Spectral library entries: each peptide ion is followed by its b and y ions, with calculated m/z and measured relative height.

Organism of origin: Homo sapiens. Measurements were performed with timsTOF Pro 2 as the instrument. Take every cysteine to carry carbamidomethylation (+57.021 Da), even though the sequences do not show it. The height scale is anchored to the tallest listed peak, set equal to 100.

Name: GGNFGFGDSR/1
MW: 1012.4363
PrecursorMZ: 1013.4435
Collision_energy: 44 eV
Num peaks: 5
262.151 71 y2
433.183 56 b5
434.199 72 y4
638.289 100 y6
899.401 67 y8

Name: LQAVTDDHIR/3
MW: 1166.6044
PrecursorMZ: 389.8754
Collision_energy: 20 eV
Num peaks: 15
242.150 25 b2
270.648 22 y4(2+)
288.203 17 y2
313.187 30 b3
328.162 27 y5(2+)
378.685 53 y6(2+)
425.262 20 y3
428.220 31 y7(2+)
463.738 27 y8(2+)
527.767 25 y9(2+)
540.289 24 y4
655.316 31 y5
756.363 100 y6
855.432 2 y7
926.469 20 y8

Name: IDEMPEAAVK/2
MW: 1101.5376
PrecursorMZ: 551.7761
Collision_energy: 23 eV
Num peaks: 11
229.118 47 b2
317.218 32 y3
358.161 34 b3
388.255 28 y4
489.201 33 b4
614.351 100 y6
745.391 14 y7
857.371 17 b8
874.434 78 y8
956.439 21 b9
989.461 80 y9

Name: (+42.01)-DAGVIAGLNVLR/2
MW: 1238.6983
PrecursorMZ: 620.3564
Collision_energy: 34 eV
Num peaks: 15
288.203 4 y2
385.172 27 b4
387.271 4 y3
498.256 11 b5
501.314 10 y4
569.293 4 b6
614.398 18 y5
626.314 6 b7
671.420 47 y6
739.398 3 b8
742.457 100 y7
853.441 4 b9
855.541 44 y8
952.510 3 b10
1065.594 4 b11

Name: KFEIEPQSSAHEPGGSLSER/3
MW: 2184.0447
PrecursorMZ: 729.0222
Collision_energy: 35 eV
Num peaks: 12
401.706 39 y8(2+)
518.297 17 b4
647.340 31 b5
692.331 53 b12(2+)
721.337 20 y14(2+)
769.863 43 y15(2+)
802.405 29 y8
931.448 50 y9
955.448 100 y18(2+)
1028.982 29 y19(2+)
1117.552 20 b10
1226.576 50 y12

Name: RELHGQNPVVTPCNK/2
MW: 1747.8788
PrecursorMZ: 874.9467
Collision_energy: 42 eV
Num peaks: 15
399.235 41 b3
421.186 56 y3
518.239 83 y4
536.294 56 b4
619.287 100 y5
718.355 51 y6
721.374 29 b6
817.424 39 y7
835.417 84 b7
914.476 79 y8
932.470 32 b8
1031.538 19 b9
1130.607 31 b10
1213.599 77 y11
1231.654 40 b11

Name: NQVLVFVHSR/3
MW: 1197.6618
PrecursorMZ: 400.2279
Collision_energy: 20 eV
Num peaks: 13
243.109 14 b2
323.177 53 y5(2+)
342.177 54 b3
372.711 58 y6(2+)
399.210 37 y3
429.253 57 y7(2+)
455.261 33 b4
478.787 49 y8(2+)
498.278 17 y4
542.817 43 y9(2+)
645.347 100 y5
744.415 79 y6
857.499 18 y7

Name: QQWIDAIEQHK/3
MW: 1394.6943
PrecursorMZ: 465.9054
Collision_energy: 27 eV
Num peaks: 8
257.124 100 b2
284.172 80 y2
443.204 82 b3
541.273 82 y4
654.357 74 y5
725.394 93 y6
840.421 48 y7
953.505 44 y8